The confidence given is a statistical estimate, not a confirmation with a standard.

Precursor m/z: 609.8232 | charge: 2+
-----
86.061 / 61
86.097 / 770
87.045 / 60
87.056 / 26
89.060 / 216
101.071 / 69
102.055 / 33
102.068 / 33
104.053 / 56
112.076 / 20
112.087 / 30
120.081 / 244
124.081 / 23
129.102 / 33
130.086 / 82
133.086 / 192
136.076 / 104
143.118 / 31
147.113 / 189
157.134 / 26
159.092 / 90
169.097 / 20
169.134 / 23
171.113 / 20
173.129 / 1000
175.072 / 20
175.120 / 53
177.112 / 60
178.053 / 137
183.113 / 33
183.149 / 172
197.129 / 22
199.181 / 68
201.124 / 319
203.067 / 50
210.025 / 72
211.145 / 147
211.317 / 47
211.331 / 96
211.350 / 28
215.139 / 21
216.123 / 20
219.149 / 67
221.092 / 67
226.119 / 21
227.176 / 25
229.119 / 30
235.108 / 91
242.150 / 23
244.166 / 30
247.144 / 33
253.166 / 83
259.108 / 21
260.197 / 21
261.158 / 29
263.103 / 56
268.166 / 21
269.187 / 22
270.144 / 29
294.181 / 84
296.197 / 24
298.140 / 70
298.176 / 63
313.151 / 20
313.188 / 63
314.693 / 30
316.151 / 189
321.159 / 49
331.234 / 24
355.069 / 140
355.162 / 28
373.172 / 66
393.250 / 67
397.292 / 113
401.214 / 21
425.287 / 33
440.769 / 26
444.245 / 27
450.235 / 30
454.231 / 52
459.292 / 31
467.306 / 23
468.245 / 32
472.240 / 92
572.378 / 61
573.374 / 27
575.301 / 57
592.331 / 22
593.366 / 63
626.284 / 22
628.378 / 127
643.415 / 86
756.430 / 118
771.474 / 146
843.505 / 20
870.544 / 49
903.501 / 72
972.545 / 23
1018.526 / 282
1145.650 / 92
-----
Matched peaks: y1 +K = 147.11 | y2 +F = 294.18 | y3 +V = 393.25 | y5 +SL = 593.37 | y6 +Y = 756.43 | y7 +F = 903.50 | y8 +D = 1018.53 | b2 +SL = 201.12 | b3 +D = 316.15 | b5 +FY = 626.28 | y1-H2O = 129.10 | y1-NH3 = 130.09 | b2-H2O = 183.11 | b3-H2O = 298.14 | a2 = 173.13 | internal VF-CO = 219.15 | internal LD = 229.12 | internal DF-CO = 235.11 | internal VF = 247.14 | internal DF = 263.10 | imm. L/I = 86.10 | imm. F = 120.08 | imm. Y = 136.08
Candidates, best first:
1. SLDFYSLVFK: 99%
Mods: none | Chemical formula: C60H87N11O16 | Error: -1.1 ppm | Share of listed intensity explained: 49% | Source protein: Sll0254 protein (sll0254, P73872) | Location: 140-149 | Organism: Synechocystis sp. | Neutral mass: 1217.632 Da | Order taken from the database: S1-L2, S6-L7

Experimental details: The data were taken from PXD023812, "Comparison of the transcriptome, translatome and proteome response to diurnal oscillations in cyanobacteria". Sampled organism(s): Synechocystis sp. PCC 6803 substr. GT-I. Conditions of this sample: strain: PCC 6803 substrain GT-I; material: cells; medium: BG-11; setting: turbidostat photobioreactor, artificial day-night light regime, 7% CO2. The peptides result from digestion with trypsin. Instrument: Q Exactive HF; fragmentation: HCD.